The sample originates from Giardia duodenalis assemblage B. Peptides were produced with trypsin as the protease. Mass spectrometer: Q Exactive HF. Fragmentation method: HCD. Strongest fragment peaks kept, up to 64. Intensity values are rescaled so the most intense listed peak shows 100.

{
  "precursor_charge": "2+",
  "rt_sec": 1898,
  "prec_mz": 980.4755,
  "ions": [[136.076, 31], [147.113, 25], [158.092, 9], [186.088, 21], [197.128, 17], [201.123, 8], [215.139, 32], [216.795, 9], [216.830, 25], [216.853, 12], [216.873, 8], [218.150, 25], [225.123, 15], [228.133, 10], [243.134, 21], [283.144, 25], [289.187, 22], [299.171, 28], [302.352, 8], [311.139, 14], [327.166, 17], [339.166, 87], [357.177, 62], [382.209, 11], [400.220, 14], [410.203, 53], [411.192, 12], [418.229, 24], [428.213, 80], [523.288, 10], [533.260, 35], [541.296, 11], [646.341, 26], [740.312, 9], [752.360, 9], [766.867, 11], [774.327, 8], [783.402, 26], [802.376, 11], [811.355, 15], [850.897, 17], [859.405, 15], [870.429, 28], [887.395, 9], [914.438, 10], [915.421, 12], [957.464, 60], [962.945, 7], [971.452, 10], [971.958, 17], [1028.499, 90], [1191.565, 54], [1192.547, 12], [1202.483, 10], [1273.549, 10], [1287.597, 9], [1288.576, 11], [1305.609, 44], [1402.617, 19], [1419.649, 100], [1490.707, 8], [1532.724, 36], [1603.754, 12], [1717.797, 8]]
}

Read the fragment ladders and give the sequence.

At charge 2+, a precursor m/z of 980.4755 gives a neutral mass of 1958.936 Da.

y series, C-terminal residue first, counted from water plus a proton (19.018):
y1 147.113: +128.095 = K
y2 218.150: +71.037 = A
y3 289.187: +71.037 = A
y4 418.229: +129.042 = E
y5 533.260: +115.031 = D
y6 646.341: +113.081 = L/I
y7 783.402: +137.061 = H
y8 870.429: +87.027 = S
y9 957.464: +87.035 = S
y10 1028.499: +71.035 = A
y11 1191.565: +163.066 = Y
y12 1305.609: +114.044 = N
y13 1419.649: +114.040 = N
y14 1532.724: +113.075 = L/I
y15 1603.754: +71.030 = A
y16 1717.797: +114.043 = N
MH+ minus the last y ion: 242.15 = possibly K + N

The b ions, taken from the N-terminus, build up from a proton (1.007):
b2 243.134: +242.127 = possibly E + L/I, or K + N
b3 357.177: +114.043 = N
b4 428.213: +71.036 = A
b5 541.296: +113.083 = L/I

The steps fix <gap 242.127>NALNNYASSHLDEAAK, where a mass stands for residues that they leave open. L is written for L/I.

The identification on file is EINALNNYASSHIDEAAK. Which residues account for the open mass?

The gap of 242.127 is EI, calculated 242.127.
The whole peptide comes to 1958.933 Da, against 1958.936 measured.

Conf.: high
Assigned peaks: y13 (1419.649) | y10 (1028.499) | b3-H2O (339.166) | b4 (428.213) | b3 (357.177) | y9 (957.464) | y11 (1191.565) | b4-H2O (410.203) | y12 (1305.609) | y14 (1532.724) | y5 (533.260) | a2 (215.139) | imm Y (136.076) | internal INA (299.171) | y8 (870.429) | y6 (646.341) | y7 (783.402) | y1 (147.113) | y2 (218.150) | y4 (418.229) | y3 (289.187) | b2 (243.134) | internal NA (186.088) | y13-NH3 (1402.617) | precursor-NH3++ (971.958) | y16-NH3++ (850.897) | y16++ (859.405) | b2-H2O (225.123) | y4-H2O (400.220) | y15 (1603.754) | b4-NH3 (411.192) | b8-NH3 (915.421) | y14++ (766.867) | y15++ (802.376) | y12-NH3 (1288.576) | b5 (541.296) | internal IN (228.133) | b5-H2O (523.288) | b8-H2O (914.438) | internal NA-CO (158.092) | y12-H2O (1287.597) | b7-NH3 (752.360) | y2-NH3 (201.123) | y16 (1717.797)